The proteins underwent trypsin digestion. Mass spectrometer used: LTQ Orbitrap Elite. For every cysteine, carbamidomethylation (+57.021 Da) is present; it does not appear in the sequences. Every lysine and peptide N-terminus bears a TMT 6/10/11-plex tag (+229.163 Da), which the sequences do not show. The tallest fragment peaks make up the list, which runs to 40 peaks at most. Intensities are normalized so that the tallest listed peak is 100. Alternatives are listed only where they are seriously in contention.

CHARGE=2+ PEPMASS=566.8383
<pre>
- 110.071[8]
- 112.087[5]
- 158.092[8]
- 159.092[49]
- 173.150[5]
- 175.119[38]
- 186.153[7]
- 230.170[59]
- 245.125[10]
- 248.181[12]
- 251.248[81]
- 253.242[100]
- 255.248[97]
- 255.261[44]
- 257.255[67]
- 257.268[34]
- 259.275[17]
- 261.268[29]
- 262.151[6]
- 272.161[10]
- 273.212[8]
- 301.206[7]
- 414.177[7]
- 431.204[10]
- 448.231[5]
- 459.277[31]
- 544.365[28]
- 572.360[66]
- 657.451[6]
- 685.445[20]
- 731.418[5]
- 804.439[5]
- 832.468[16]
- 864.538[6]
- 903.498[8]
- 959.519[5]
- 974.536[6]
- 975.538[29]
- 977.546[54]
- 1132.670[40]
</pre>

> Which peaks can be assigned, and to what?
imm(R-NH3)	112.087
y(1)-NH3	158.092
imm(W)	159.092
y(1)	175.119
tag ion	230.170
y(2)-NH3	245.125
y(2)	262.151
int. TGL	272.161
a(1)	273.212
b(1)	301.206
y(3)-NH3	431.204
y(3)	448.231
b(3)	459.277
a(4)	544.365
b(4)	572.360
a(5)	657.451
b(5)	685.445
y(6)	731.418
y(7)	832.468
prec	1132.670

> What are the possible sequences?
ATGLIWSR
Probability correct: 99%